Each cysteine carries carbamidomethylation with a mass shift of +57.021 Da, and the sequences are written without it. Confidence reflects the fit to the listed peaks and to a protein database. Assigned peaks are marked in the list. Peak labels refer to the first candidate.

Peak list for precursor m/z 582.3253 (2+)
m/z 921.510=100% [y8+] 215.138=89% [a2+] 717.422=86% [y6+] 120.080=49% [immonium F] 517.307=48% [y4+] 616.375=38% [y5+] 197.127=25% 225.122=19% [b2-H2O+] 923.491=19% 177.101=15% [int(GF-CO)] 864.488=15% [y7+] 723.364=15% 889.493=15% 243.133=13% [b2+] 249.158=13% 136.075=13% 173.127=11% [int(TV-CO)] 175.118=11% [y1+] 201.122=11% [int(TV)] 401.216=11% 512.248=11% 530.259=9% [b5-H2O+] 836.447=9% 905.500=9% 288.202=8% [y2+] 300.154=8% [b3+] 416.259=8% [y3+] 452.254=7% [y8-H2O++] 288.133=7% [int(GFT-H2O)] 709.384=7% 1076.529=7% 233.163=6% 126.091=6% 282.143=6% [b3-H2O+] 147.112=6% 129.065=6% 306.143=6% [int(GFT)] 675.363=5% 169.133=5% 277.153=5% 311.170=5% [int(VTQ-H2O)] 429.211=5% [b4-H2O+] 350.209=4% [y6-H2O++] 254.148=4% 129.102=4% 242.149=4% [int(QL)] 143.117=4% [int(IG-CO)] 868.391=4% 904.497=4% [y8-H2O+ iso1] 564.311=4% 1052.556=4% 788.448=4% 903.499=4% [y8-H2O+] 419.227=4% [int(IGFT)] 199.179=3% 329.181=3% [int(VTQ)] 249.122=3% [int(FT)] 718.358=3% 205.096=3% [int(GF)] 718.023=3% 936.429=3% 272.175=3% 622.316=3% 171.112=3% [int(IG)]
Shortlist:
#1 EIGFTVTQLR - 99%
Mods: none
Elemental formula: C52H86N14O16
Theoretical neutral mass: 1162.6346 Da
Order not fixed by the main ion series: E1-I2

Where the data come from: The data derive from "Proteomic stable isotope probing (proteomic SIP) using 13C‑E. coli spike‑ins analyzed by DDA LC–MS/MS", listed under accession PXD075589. Sample details: organism: mouse gut microbiome with Escherichia coli spike-in; material: feces peptides spiked with E. coli peptides; treatment: 13C-labeled E. coli peptide spike-in; dose: 50 atom% 13C. The protein sample was treated with trypsin for digestion. The instrument was Orbitrap Fusion, and the fragmentation method was HCD.